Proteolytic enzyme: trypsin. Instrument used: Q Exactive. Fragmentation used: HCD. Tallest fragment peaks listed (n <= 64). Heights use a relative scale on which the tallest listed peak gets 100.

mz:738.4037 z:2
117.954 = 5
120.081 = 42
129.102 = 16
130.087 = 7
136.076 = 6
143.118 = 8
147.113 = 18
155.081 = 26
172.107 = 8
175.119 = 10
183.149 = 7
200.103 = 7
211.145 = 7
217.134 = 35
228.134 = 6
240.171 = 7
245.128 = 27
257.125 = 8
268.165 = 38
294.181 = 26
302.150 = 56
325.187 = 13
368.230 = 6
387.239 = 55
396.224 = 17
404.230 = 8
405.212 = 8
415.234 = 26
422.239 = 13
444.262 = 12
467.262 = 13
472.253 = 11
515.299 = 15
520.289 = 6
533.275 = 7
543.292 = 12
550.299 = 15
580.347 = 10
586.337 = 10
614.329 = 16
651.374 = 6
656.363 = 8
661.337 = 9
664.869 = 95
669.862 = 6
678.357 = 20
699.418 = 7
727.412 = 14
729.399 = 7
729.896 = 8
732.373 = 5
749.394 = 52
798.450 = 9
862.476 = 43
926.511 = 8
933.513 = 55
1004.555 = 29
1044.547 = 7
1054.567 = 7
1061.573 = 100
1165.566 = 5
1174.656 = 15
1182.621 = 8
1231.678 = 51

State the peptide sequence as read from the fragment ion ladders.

The precursor, m/z 738.4037 with charge state 2+, has neutral mass 1474.793 Da.

y ladder as read from the C-terminus, with water plus a proton (19.018) as the base:
y1 147.113: +128.095 = K
y2 294.181: +147.068 = F
y3 422.239: +128.058 = Q
y4 550.299: +128.060 = Q
y5 678.357: +128.058 = Q
y6 749.394: +71.037 = A
y7 862.476: +113.082 = L/I
y8 933.513: +71.037 = A
y9 1004.555: +71.042 = A
y10 1061.573: +57.018 = G
y11 1174.656: +113.083 = L/I
y12 1231.678: +57.022 = G
Whole peptide (MH+) minus the last y ion: 244.12 = a mass that would fit F + P, or L/I + M

b ions read from the N-terminal end; the starting point is a proton (1.007):
b2 245.128: +244.121 = a mass that would fit F + P, or L/I + M
b3 302.150: +57.022 = G
b4 415.234: +113.084 = L/I
b5 472.253: +57.019 = G
b6 543.292: +71.039 = A
b7 614.329: +71.037 = A
b8 727.412: +113.083 = L/I
b9 798.450: +71.038 = A
b10 926.511: +128.061 = Q
b11 1054.567: +128.056 = Q
b12 1182.621: +128.054 = Q
Mass difference, last b ion to MH+ minus H2O: 275.17 = a mass that would fit F + K

What the steps support is <gap 244.121>GLGAALAQQQFK; they leave the rest open. L is written for L/I.

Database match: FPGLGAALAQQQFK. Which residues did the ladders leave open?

244.121: FP, 244.121 by calculation
Its calculated mass is 1474.793 Da, and the precursor gives 1474.793.

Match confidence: 99%
Marked peaks: 120.08: Imm-F; 129.10: y1-H2O; 130.09: y1-NH3; 147.11: y1; 155.08: internal-PG; 172.11: internal-AQ-CO; 200.10: internal-AQ; 217.13: a2; 228.13: internal-GLG; 245.13: b2; 257.13: internal-QQ; 268.17: internal-PGL; 294.18: y2; 302.15: b3; 325.19: internal-PGLG; 387.24: a4; 396.22: internal-PGLGA; 404.23: y3-H2O; 405.21: y3-NH3; 415.23: b4; 422.24: y3; 444.26: a5; 467.26: y8++; 472.25: b5; 515.30: a6; 533.28: y4-NH3; 543.29: b6; 550.30: y4; 586.34: a7; 614.33: b7; 664.87: y13++; 678.36: y5; 699.42: a8; 727.41: b8; 729.40: prec-H2O++; 729.90: prec-NH3++; 732.37: y6-NH3; 749.39: y6; 798.45: b9; 862.48: y7; 926.51: b10; 933.51: y8; 1004.56: y9; 1044.55: y10-NH3; 1054.57: b11; 1061.57: y10; 1174.66: y11; 1182.62: b12; 1231.68: y12